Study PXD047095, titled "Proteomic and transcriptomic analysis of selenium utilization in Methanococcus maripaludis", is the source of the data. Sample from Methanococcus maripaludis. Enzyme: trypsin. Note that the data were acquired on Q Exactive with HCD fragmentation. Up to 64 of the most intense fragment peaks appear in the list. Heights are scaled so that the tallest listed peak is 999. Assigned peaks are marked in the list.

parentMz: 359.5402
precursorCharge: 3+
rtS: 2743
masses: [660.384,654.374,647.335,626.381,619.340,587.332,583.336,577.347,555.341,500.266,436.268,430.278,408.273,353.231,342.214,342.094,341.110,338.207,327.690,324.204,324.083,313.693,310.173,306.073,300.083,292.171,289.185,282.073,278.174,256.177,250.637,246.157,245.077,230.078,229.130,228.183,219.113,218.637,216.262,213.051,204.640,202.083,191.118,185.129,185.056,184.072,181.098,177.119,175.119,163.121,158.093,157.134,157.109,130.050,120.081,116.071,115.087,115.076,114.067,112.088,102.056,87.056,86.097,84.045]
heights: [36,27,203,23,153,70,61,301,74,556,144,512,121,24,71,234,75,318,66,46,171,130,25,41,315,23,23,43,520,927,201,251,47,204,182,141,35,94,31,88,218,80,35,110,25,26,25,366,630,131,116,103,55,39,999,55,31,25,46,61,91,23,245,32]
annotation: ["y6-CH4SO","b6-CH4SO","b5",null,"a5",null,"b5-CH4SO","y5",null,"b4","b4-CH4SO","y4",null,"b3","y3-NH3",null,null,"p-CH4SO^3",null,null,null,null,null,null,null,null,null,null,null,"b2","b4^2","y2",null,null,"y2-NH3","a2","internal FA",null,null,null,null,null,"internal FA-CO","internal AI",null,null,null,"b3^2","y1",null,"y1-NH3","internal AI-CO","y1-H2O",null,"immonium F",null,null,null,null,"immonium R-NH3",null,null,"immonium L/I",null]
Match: RVPM[Oxidation]FAIAR
Assignment confidence: 0.99
Mods: oxidation on M4 | Formula: C48H81N15O11S | Calculated mass: 1075.5961 Da | Precursor error: +2.5 ppm | Share of listed intensity explained: 67% | Backbone bonds with an ion: 6 of 8 | Protein: Large ribosomal subunit protein eL39 (rpl39e, Q6M0V9) | Order not shown by the fragments: R1-V2, A6-I7